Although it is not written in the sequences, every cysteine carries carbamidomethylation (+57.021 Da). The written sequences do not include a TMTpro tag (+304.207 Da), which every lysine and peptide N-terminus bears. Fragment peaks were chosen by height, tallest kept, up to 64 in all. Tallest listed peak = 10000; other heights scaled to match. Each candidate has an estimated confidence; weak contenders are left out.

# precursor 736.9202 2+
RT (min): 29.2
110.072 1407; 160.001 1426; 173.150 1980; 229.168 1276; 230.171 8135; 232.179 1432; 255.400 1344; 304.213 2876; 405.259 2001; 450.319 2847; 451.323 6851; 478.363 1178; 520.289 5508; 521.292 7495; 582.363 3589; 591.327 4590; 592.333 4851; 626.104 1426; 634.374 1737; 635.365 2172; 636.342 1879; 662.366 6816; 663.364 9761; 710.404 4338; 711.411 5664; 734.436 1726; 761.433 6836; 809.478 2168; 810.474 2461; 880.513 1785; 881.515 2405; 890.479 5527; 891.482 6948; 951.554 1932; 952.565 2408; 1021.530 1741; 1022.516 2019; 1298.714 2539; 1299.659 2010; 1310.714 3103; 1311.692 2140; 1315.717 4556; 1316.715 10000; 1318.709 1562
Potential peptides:
1. TDAAVEMK (confidence 0.99)
Modifications: only the fixed ones
Monoisotopic mass: 1471.8202 Da
Precursor error: +3.9 ppm
Bond coverage: 6 of 7
Protein: Drebrin (Dbn1, Q9QXS6)
Residues: 166-173
Protein's organism: Mus musculus
Precursor neutral mass: 1471.826 Da
Order not shown by the fragments: T1-D2
Peak assignments: y1 at 451.32, y2 at 582.36, y3 at 711.41, y4 at 810.47, y5 at 881.52, y6 at 952.57, b2 at 521.29, b3 at 592.33, b4 at 663.36, b6 at 891.48, b7 at 1022.52

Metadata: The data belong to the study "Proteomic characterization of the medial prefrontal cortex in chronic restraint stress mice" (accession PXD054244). The sample under study is from Mus musculus. Sample details: material: medial prefrontal cortex. Proteins were digested with trypsin. Instrument used: Orbitrap Fusion Lumos.